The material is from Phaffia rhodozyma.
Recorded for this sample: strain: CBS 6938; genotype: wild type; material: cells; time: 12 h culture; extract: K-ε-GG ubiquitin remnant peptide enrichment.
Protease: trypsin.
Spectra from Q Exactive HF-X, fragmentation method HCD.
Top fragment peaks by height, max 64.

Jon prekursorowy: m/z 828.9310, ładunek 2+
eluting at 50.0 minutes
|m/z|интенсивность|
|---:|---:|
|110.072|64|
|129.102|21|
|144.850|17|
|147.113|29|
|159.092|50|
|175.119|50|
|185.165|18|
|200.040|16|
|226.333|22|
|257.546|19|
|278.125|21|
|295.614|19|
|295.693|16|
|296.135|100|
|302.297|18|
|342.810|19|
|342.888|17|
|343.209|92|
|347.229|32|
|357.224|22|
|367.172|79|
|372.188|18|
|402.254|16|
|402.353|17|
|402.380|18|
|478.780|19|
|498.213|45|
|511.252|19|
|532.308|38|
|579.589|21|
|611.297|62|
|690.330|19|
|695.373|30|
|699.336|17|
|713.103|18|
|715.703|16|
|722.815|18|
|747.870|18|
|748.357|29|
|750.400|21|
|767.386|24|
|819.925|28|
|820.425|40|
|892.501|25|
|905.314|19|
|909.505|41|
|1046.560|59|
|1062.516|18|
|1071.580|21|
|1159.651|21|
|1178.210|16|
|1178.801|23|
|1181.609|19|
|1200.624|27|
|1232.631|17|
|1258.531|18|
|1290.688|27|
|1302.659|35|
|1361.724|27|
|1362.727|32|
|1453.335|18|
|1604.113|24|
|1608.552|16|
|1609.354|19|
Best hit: TGHAMLHTLYGQSLK
Chance of being right: 99%
Next best: nothing close
PTMs: none; Molecular formula: C73H117N21O21S; Calculated monoisotopic mass: 1655.8454 Da; Share of listed intensity explained: 47%; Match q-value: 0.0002; Protein: Succinate dehydrogenase [ubiquinone] flavoprotein subunit, mitochondrial (A0A0F7SV99); Protein positions: 186-200; Organism: Phaffia rhodozyma; Measured neutral mass: 1655.847 Da
Labelled peaks: 110.072 = imm H, 129.102 = y1-H2O, 147.113 = y1, 278.125 = b3-H2O, 296.135 = b3, 347.229 = y3, 367.172 = b4, 498.213 = b5, 532.308 = y5, 611.297 = b6, 690.330 = b13-H2O²⁺, 695.373 = y6, 699.336 = b13²⁺, 748.357 = b7, 819.925 = p-H2O²⁺, 820.425 = p-H2O²⁺ M+1, 909.505 = y8, 1046.560 = y9, 1159.651 = y10, 1290.688 = y11, 1361.724 = y12, 1362.727 = y12 M+1